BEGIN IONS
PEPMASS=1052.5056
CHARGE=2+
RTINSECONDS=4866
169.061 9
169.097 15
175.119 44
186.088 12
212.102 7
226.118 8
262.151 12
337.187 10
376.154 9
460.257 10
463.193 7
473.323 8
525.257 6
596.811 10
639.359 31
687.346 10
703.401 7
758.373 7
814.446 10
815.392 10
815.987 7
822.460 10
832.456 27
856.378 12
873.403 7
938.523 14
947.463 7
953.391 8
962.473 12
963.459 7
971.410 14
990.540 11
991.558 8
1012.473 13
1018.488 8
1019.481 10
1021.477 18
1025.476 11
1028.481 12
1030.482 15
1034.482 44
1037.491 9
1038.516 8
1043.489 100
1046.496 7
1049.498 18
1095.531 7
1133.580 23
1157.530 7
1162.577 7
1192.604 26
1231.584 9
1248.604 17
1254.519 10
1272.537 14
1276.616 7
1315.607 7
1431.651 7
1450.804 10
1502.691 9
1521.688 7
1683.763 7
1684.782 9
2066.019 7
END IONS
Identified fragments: y1 = 175.119, y4 = 473.323, y7 = 832.456, y8 = 947.463, y10 = 1133.580, y11 = 1248.604, b6 = 703.401, b7 = 856.378, b8 = 971.410, b11 = 1272.537, y7-H2O = 814.446, y11-NH3 = 1231.584, b8-H2O = 953.391, b11-H2O = 1254.519, prec-H2O^2+ = 1043.489
Match: EFLLSLDDSVDETEAVKR and a potassium ion in place of a proton (+37.956 Da), position not fixed by the fragments (low, 40%); alternatively something unlisted (low, 60%)

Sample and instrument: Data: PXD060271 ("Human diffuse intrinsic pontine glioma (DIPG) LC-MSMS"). Sample organism: Homo sapiens. Peptides were produced with trypsin as the protease. For these measurements the instrument was Q Exactive HF and fragmentation was done by HCD.